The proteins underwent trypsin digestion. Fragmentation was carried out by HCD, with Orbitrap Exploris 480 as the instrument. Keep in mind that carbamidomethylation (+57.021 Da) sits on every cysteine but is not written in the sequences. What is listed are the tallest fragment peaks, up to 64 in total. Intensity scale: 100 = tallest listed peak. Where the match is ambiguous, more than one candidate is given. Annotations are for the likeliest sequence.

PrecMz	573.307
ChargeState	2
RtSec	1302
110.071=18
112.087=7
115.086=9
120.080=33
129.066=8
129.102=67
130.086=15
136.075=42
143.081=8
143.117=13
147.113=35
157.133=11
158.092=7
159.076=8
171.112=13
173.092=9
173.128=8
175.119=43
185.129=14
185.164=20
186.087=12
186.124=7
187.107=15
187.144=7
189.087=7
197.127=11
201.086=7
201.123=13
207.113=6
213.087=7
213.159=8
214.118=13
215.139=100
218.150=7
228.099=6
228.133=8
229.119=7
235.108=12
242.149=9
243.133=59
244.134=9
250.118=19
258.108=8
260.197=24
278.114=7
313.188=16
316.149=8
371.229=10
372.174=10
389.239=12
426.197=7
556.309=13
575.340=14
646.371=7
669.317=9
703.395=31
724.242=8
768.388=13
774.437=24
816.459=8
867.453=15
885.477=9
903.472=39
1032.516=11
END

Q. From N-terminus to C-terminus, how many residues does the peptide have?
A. Residue count: 11.

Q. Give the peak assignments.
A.
147.113 → y_1 +K
260.197 → y_2 +L
389.239 → y_3 +E
575.340 → y_5 +SV
646.371 → y_6 +A
703.395 → y_7 +G
774.437 → y_8 +A
903.472 → y_9 +E
1032.516 → y_10 +E
243.133 → b_2 +LE
372.174 → b_3 +E
129.102 → y_1-H2O
130.086 → y_1-NH3
371.229 → y_3-H2O
885.477 → y_9-H2O
215.139 → a_2
258.108 → internal EAG
316.149 → internal SVE

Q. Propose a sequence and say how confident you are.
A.
- LEEAGASVELK | firm

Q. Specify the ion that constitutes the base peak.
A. The m/z 215.139 peak is a_2, meaning the first 2 residues (LE), charge 1+, minus CO.

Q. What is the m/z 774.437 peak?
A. At m/z 774.437 the ion is y_8, which denotes the last 8 residues (AGASVELK), charge 1+.

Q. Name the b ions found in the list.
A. b2 and b3.